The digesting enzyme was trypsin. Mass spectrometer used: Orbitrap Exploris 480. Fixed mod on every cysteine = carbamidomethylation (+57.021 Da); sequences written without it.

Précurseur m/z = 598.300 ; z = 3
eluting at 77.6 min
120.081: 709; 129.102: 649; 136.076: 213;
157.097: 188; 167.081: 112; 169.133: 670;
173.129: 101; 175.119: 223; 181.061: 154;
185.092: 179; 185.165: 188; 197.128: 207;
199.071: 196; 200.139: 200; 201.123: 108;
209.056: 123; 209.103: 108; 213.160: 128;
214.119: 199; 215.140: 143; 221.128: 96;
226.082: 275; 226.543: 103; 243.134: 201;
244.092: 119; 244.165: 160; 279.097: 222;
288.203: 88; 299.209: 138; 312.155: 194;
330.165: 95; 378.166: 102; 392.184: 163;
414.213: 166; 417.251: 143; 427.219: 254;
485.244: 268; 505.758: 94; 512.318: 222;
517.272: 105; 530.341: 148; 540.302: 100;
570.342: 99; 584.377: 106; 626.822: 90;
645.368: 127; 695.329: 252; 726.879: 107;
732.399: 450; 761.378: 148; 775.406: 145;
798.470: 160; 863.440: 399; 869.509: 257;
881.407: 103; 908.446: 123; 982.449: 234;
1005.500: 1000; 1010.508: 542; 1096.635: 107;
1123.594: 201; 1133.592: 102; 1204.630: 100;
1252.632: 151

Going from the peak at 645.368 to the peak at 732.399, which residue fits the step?
The match is serine (S): gap 87.031, residue mass 87.032.

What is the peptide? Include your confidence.
ENPSIEIFMSDINKR
Conf.: secure, 99%

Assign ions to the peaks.
immonium F 120.081 | y1 175.119 | b2-H2O 226.082 | b2 244.092 | internal SIE-H2O 312.155 | internal SIE 330.165 | internal PSIE 427.219 | y8++ 505.758 | y13+++ 517.272 | y4 530.341 | internal PSIEI 540.302 | y10++ 626.822 | y5 645.368 | y12++ 726.879 | y6 732.399 | y13++ 775.406 | y7 863.440 | y8 1010.508 | y9 1123.594 | y10 1252.632
Another precursor seems to contribute: VGGLADVVGALPK (2+), giving b2 157.097 | b3 214.119 | y2 244.165 | y6 584.377 | y8 798.470 | y9 869.509 | y12 1096.635